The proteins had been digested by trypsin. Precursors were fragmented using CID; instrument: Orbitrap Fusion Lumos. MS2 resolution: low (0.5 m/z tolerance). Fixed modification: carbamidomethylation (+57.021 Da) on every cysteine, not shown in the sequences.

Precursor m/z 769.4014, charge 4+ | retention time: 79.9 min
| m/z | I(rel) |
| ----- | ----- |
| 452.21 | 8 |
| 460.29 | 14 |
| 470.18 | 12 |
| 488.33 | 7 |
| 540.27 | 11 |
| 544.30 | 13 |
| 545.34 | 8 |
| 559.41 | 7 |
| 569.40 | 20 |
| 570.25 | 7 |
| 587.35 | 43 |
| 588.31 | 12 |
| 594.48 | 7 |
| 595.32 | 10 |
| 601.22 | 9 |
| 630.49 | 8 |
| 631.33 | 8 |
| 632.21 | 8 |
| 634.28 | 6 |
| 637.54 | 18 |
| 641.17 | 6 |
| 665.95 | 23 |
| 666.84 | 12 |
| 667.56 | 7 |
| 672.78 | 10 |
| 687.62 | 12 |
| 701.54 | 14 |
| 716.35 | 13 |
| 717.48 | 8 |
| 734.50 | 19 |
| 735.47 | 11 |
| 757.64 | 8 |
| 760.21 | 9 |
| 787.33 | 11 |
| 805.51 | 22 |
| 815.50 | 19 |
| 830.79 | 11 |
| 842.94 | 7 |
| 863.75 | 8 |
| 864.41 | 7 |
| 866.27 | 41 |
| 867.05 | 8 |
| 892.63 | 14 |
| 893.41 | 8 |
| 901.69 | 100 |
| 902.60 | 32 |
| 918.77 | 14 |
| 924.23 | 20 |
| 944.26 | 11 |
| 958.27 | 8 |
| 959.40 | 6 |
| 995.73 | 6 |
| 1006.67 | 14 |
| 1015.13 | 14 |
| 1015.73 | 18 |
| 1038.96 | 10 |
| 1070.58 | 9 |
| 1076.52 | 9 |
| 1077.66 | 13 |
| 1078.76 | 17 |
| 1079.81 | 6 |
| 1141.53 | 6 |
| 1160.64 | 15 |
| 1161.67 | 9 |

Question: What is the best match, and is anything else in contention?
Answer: TADSLVFALQNLATDLAAATGSESEGIRPR
Estimated probability: 99%

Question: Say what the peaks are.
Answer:
630.49  y12++
665.95  y13++
701.54  y14++
815.50  y16++
866.27  y17++
901.69  y18++
958.27  y19++
1015.13  y20++
488.33  b5
587.35  b6
734.50  b7
805.51  b8
1160.64  b11
944.26  b19++
569.40  b6-H2O
559.41  a6
544.30  y16+++ or y10++
570.25  b6-H2O M+1
588.31  b6 M+1
735.47  b7 M+1
1161.67  b11 M+1

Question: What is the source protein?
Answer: CRISPR-associated protein CasA (L860_05635, A0A9X5LVB2), residues 416 to 445 (not unique: other genes encoding it, 1).

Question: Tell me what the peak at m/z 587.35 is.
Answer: The annotation at m/z 587.35 is b6, which stands for the first 6 residues (TADSLV), charge 1+.